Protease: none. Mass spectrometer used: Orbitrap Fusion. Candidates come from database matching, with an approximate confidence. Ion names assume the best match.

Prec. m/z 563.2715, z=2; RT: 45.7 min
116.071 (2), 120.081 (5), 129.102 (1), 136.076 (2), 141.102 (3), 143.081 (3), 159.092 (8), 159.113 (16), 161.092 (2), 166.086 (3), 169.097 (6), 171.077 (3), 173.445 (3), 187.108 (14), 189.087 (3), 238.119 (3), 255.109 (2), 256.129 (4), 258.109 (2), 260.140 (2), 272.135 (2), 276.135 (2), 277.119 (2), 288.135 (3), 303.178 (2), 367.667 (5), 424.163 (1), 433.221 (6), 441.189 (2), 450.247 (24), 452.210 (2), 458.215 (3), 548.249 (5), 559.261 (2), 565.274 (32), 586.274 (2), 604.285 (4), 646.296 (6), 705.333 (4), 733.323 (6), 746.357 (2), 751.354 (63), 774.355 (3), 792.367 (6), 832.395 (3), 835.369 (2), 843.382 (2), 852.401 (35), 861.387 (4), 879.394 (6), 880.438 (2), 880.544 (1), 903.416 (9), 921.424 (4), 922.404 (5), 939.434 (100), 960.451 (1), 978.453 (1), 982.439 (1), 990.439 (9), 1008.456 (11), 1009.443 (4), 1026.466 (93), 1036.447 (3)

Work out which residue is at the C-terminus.
Phenylalanine, written F.

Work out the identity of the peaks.
166.086 (y1 +F), 450.247 (y3 +RQ), 565.274 (y4 +D), 751.354 (y5 +W), 852.401 (y6 +T), 939.434 (y7 +S), 1026.466 (y8 +S), 187.108 (b2 +VS), 832.395 (b7), 960.451 (b8 +Q), 276.135 (y2-18), 277.119 (y2-17), 433.221 (y3-17), 548.249 (y4-17), 367.667 (y5-17(2+)), 835.369 (y6-17), 921.424 (y7-18), 922.404 (y7-17), 1008.456 (y8-18), 1009.443 (y8-17), 169.097 (b2-18), 256.129 (b3-18), 159.113 (a2), 161.092 (internal-ST-28), 171.077 (internal-ST-18), 189.087 (internal-ST), 260.140 (internal-TW-28), 272.135 (internal-DR), 288.135 (internal-TW), 458.215 (internal-WDR), 559.261 (internal-TWDR), 586.274 (internal-WDRQ), 120.081 (imm F), 159.092 (imm W)

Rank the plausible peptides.
VSSTWDRQF
Match probability: 99%

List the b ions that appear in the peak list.
b2, b7 and b8.

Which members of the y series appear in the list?
y1, y3, y4, y5, y6, y7 and y8.

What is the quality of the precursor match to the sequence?
The error is +3.0 ppm, given a calculated m/z of 563.2698.

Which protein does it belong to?
DCC-interacting protein 13-alpha (APPL1, Q9UKG1), residues 293 to 301.